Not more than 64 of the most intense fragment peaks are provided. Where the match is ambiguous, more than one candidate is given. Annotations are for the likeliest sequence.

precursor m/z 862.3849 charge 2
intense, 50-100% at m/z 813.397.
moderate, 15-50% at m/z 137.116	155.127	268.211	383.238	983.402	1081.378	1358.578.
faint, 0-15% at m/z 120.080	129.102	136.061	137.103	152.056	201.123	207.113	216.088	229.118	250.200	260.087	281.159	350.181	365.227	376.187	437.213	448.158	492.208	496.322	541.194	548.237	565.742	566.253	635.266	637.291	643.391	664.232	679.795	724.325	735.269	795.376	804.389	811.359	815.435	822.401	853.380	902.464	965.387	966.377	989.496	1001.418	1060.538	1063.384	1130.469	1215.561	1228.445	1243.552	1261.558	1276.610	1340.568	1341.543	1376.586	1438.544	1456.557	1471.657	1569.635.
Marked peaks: 155.127 [y1 +K[+8.0142]], 268.211 [y2 +L], 383.238 [y3 +D], 496.322 [y4 +L], 643.391 [y5 +F], 815.435 [y7 +GD], 902.464 [y8 +S], 989.496 [y9 +S], 1060.538 [y10 +A], 1276.610 [y12 +SE], 281.159 [b2 +R[+10.0083]N], 448.158 [b3 +S[+79.9663]], 664.232 [b5 +SE], 735.269 [b6 +A], 1081.378 [b10], 541.194 [b10 2+], 1228.445 [b11 +F], 1341.543 [b12 +L], 1456.557 [b13 +D], 1569.635 [b14 +L], 137.116 [y1-H2O], 250.200 [y2-H2O], 365.227 [y3-H2O], 350.181 [b3-H3PO4], 437.213 [b4-H3PO4], 566.253 [b5-H3PO4], 637.291 [b6-H3PO4], 724.325 [b7-H3PO4], 811.359 [b8-H3PO4], 983.402 [b10-H3PO4], 492.208 [b10-H3PO4 2+], 1130.469 [b11-H3PO4], 565.742 [b11-H3PO4 2+], 1243.552 [b12-H3PO4], 1358.578 [b13-H3PO4], 1438.544 [b13-H2O], 679.795 [b13-H3PO4 2+], 1471.657 [b14-H3PO4], 813.397 [precursor-H3PO4 2+], 853.380 [precursor-H2O 2+], 201.123 [internal LD-CO], 229.118 [internal LD], 260.087 [internal SGD], 376.187 [internal DFL], 120.080 [immonium F]
Possible sequences:
1. R[+10.0083]NS[+79.9663]SEASSGDFLDLK[+8.0142] (prob. 0.98)
Protein: Jupiter microtubule associated homolog 1 (JPT1, Q9UK76) | Position in protein: 85-99 | Measured neutral mass: 1722.755 Da

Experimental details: Sample species: Homo sapiens. MS instrument: Orbitrap Fusion.